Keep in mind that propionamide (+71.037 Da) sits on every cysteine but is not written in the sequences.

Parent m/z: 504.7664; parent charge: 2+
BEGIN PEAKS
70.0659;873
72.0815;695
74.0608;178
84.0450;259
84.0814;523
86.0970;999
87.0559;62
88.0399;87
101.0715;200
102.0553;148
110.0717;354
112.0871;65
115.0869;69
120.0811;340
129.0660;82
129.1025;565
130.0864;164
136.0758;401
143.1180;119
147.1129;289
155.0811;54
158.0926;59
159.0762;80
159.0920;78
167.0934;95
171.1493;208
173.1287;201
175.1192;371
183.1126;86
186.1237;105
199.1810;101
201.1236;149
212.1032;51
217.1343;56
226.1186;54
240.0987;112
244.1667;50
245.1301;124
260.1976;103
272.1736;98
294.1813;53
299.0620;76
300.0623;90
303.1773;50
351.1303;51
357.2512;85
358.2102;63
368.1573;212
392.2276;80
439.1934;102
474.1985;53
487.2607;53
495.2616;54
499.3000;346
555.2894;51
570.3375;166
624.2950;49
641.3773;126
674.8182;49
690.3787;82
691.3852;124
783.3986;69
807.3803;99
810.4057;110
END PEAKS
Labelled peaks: {"y1": 175.1192, "y4": 499.3000, "y5": 570.3375, "y6": 641.3773, "b2": 240.0987, "b3": 368.1573, "b4": 439.1934, "y1-NH3": 158.0926, "b3-NH3": 351.1303, "a1": 84.0450, "a2": 212.1032, "Imm-P": 70.0659, "Imm-L/I": 86.0970, "Imm-N": 87.0559, "Imm-Q": 101.0715, "Imm-R-NH3": 112.0871}
Top hit: [Gln->pyro-Glu]-QQQAAPNLR
Estimated confidence: 99%
Mods: cyclisation to pyroglutamate on the N-terminus; Elemental formula: C42H69N15O14; Calculated monoisotopic mass: 1007.5148 Da; Bonds covered: 5 of 8; Protein's organism: Homo sapiens; Measured neutral mass: 1007.518 Da

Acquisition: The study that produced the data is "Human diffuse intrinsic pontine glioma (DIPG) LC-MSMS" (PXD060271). Derived from Homo sapiens. Digestion: trypsin. For these measurements the instrument was Q Exactive HF and fragmentation was done by HCD.